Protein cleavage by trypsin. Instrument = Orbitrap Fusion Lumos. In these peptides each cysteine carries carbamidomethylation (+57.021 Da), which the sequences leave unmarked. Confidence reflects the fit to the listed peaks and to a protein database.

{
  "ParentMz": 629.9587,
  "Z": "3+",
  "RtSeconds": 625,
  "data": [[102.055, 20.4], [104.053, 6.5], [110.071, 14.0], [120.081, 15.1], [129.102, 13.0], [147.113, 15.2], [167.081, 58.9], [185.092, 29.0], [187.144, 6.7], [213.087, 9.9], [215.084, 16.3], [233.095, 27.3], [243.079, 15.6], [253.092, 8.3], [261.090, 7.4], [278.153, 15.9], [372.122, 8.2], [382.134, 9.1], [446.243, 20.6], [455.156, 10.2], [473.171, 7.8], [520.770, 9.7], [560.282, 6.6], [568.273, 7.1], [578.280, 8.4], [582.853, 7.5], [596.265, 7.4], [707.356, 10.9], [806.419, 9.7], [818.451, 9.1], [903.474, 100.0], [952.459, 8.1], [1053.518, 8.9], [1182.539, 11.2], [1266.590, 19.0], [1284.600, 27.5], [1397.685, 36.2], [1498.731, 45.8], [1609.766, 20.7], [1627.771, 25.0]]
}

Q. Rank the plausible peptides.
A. EMETLEDHPVFNPAMK
Reliability: 99%

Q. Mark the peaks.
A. {"y1": 147.113, "y2": 278.153, "y4": 446.243, "y5": 560.282, "y6": 707.356, "y7": 806.419, "y8": 903.474, "y9^2": 520.770, "y10^2": 578.280, "y11": 1284.600, "y12": 1397.685, "y13": 1498.731, "y14": 1627.771, "b2": 261.090, "y1-18": 129.102, "y11-18": 1266.590, "y14-18": 1609.766, "b2-18": 243.079, "b3-18": 372.122, "b4-18": 473.171, "a1": 102.055, "a2": 233.095, "DH internal": 253.092, "EDH internal": 382.134, "imm. M": 104.053, "imm. H": 110.071, "imm. F": 120.081}

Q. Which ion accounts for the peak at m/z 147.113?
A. The m/z 147.113 peak is y1, meaning the last residue (K), charge 1+.

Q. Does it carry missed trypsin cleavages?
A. There are none.

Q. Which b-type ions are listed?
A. b2.